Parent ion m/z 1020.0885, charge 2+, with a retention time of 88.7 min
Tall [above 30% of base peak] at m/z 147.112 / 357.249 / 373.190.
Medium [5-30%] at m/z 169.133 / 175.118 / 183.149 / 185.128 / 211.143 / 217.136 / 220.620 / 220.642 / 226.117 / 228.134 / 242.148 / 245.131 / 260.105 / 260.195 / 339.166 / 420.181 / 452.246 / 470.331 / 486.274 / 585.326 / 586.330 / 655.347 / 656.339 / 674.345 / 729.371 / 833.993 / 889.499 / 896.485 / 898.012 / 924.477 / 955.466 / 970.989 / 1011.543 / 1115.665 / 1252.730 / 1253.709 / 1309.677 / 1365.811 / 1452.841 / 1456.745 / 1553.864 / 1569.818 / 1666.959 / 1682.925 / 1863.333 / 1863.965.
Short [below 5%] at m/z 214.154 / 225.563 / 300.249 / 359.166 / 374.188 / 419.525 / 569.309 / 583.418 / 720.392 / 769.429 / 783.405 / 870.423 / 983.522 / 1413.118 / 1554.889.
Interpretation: LMQITSLHSLNAFLLPIK 99%
PTMs: none; Formula: C95H159N23O24S; Monoisotopic mass: 2038.1649 Da; Error: -1.2 ppm; Explained intensity: 69%; Backbone bonds with an ion: 14 of 17; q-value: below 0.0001; Protein match: GMP synthase [glutamine-hydrolyzing] (GMPS, P49915); Protein positions: 498-515; Observed mass: 2038.162 Da
Peak labels:
- 147.112: y1+
- 183.149: internal LP-CO
- 211.143: internal LP
- 214.154: internal QI-CO
- 217.136: a2+
- 228.134: internal LN
- 242.148: internal QI
- 245.131: b2+
- 260.105: internal MQ
- 260.195: y2+
- 357.249: y3+
- 373.190: b3+
- 470.331: y4+
- 486.274: b4+
- 569.309: b5-H2O+
- 583.418: y5+
- 655.347: b12++
- 656.339: b6-H2O+
- 674.345: b6+
- 769.429: b7-H2O+
- 833.993: y15++
- 889.499: y16-NH3++
- 898.012: y16++
- 924.477: b8+
- 983.522: a9+
- 1011.543: b9+
- 1115.665: y10+
- 1252.730: y11+
- 1309.677: b12+
- 1365.811: y12+
- 1452.841: y13+
- 1456.745: b13+
- 1569.818: b14+
- 1666.959: y15+
- 1682.925: b15+

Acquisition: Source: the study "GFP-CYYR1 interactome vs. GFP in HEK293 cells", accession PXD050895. The sample originates from Homo sapiens. Recorded for this sample: strain: HEK293; material: cell lysate; extract: GFP-Trap affinity pull-down. The peptides come from proteins digested with trypsin. For these measurements the instrument was Q Exactive HF-X and fragmentation was done by HCD.